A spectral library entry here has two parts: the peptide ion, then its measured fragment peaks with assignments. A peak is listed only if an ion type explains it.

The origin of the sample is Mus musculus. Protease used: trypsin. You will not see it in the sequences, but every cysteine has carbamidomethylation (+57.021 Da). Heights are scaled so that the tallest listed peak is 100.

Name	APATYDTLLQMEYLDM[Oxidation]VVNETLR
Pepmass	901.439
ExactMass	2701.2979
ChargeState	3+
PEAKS
101.071;11 <Imm-Q>,102.055;6 <Imm-E>,104.053;34 <Imm-M>,136.076;86 <Imm-Y>,141.102;8 <a(2)>
169.097;11 <b(2)>,175.119;30 <y(1)>,242.149;15 <int LQ>,252.133;8 <int PAT-H2O>,261.090;25 <int ME>
263.069;20 <int DM[Oxidation]>,270.145;6 <int PAT>,288.202;14 <y(2)>,341.180;8 <b(4)>,362.137;11 <int DM[Oxidation]V>
376.153;13 <int LDM[Oxidation]>,389.148;12 <int QME>,389.252;30 <y(3)>,392.181;15 <int YLD>,424.151;9 <int MEY>
500.280;6 <y(4)-H2O>,518.292;17 <y(4)>,548.233;17 <int PATYD>,615.305;10 <y(5)-NH3>,619.271;8 <b(6)>
632.336;69 <y(5)>,714.375;9 <y(6)-NH3>,720.316;14 <b(7)>,731.404;100 <y(6)>,805.411;8 <a(8)>
815.394;18 <b(8)-H2O>,830.472;46 <y(7)>,833.403;48 <b(8)>,913.505;24 <y(8)-CH4SO>,928.478;10 <b(9)-H2O>
946.484;26 <b(9)>,977.508;24 <y(8)>,1028.536;55 <y(9)-CH4SO>,1056.532;10 <b(10)-H2O>,1057.521;7 <b(10)-NH3>
1074.542;52 <b(10)>,1092.530;62 <y(9)>,1141.623;27 <y(10)-CH4SO>,1205.612;35 <y(10)>,1304.682;17 <y(11)-CH4SO>
1334.628;21 <b(12)>,1368.689;15 <y(11)>,1497.703;11 <b(13)>
How sure: near certain, 98%

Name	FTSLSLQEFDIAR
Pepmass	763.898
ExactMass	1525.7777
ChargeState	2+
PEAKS
101.071;18 <Imm-Q>,102.055;9 <Imm-E>,120.081;100 <Imm-F>,175.119;28 <y(1)>,221.128;20 <a(2)>
231.113;17 <b(2)-H2O>,249.122;12 <b(2)>,318.145;32 <b(3)-H2O>,359.240;20 <y(3)>,371.192;8 <int LQE>
474.268;8 <y(4)>,621.339;14 <y(5)>,750.377;22 <y(6)>,860.426;7 <y(7)-H2O>,861.410;11 <y(7)-NH3>
878.437;30 <y(7)>,991.519;30 <y(8)>,1078.551;57 <y(9)>,1191.637;10 <y(10)>,1278.671;23 <y(11)>
How sure: near certain, 99%

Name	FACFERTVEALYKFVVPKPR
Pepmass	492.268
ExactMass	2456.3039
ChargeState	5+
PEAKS
120.081;100 <Imm-F>,133.043;4 <Imm-C(cam)>,136.076;11 <Imm-Y>,175.119;4 <y(1)>,191.118;18 <a(2)>
204.079;3 <int AC-CO>,219.113;6 <b(2)>,219.148;2 <int FV-CO>,226.154;4 <int PK>,232.075;5 <int AC>
247.144;3 <int FV>,249.163;9 <y(4)^2>,255.144;3 <y(2)-NH3>,272.171;12 <y(2)>,292.166;6 <int YK>
323.208;8 <int PKP>,400.267;3 <y(3)>,421.765;2 <y(7)^2>,485.809;5 <y(8)^2>,497.231;3 <b(8)-H2O^2>
497.318;46 <y(4)>,567.345;4 <y(9)^2>,596.388;9 <y(5)>,644.709;2 <y(16)^3>,645.043;3 <y(16)^3 M+1>
659.409;5 <y(11)^2>,693.728;10 <y(17)^3>,695.454;10 <y(6)>,723.929;3 <y(12)^2>,724.432;4 <y(12)^2 M+1>
747.077;2 <y(18)^3>,808.406;3 <b(13)^2>,842.524;14 <y(7)>,970.626;2 <y(8)>,971.624;2 <y(8) M+1>
How sure: near certain, 99%

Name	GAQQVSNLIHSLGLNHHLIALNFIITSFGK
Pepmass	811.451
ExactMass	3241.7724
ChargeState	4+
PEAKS
101.071;100 <a(2)>,110.072;45 <Imm-H>,120.081;59 <Imm-F>,129.066;48 <b(2)>,129.102;20 <y(1)-H2O>
147.113;14 <y(1)>,200.139;11 <int QV-CO>,202.082;10 <int SN>,204.134;18 <y(2)>,228.134;12 <int QV>
240.097;17 <b(3)-NH3>,251.150;10 <int IH>,257.124;48 <b(3)>,315.166;14 <int QVS>,351.203;14 <y(3)>
385.182;15 <b(4)>,438.234;17 <y(4)>,484.251;9 <b(5)>,539.282;38 <y(5)>,652.366;48 <y(6)>
765.450;22 <y(7)>,787.460;10 <y(14)^2>,912.525;10 <y(8)>,913.522;11 <y(8) M+1>,953.550;9 <y(26)^3>
998.058;10 <y(18)^2>,1026.561;18 <y(9)>,1139.642;9 <y(10)>,1166.661;24 <y(21)^2>,1210.686;19 <y(11)>
1323.772;20 <y(12)>,1436.856;12 <y(13)>
How sure: near certain, 99%

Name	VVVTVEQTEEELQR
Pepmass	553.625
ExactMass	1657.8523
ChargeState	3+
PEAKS
101.071;16 <Imm-Q>,102.055;36 <Imm-E>,171.149;100 <a(2)>,173.128;30 <int VT-CO>,175.119;37 <y(1)>
183.113;21 <int VT-H2O>,199.144;68 <b(2)>,201.123;33 <int VT>,203.102;5 <int TE-CO>,213.087;6 <int TE-H2O>
229.118;9 <int VE>,231.097;7 <int TE>,240.098;9 <int EQ-H2O>,241.081;12 <int EE-H2O>,258.108;8 <int EQ>
259.093;7 <int EE>,282.180;26 <int VVT-H2O>,286.150;13 <y(2)-NH3>,298.213;10 <b(3)>,300.190;8 <int VVT>
303.178;23 <y(2)>,330.167;6 <int TVE>,357.176;5 <int VEQ>,381.249;28 <b(4)-H2O>,399.257;15 <b(4)>
416.260;28 <y(3)>,429.234;11 <int VTVE>,480.317;17 <b(5)-H2O>,498.326;6 <b(5)>,507.742;9 <y(8)-H2O^2>
527.297;6 <y(4)-H2O>,545.306;37 <y(4)>,627.372;6 <b(6)>,656.338;11 <y(5)-H2O>,674.346;74 <y(5)>
803.388;38 <y(6)>,904.437;42 <y(7)>,1014.477;13 <y(8)-H2O>,1015.472;13 <y(8)-NH3>,1032.496;12 <y(8)>
1161.533;14 <y(9)>
How sure: near certain, 99%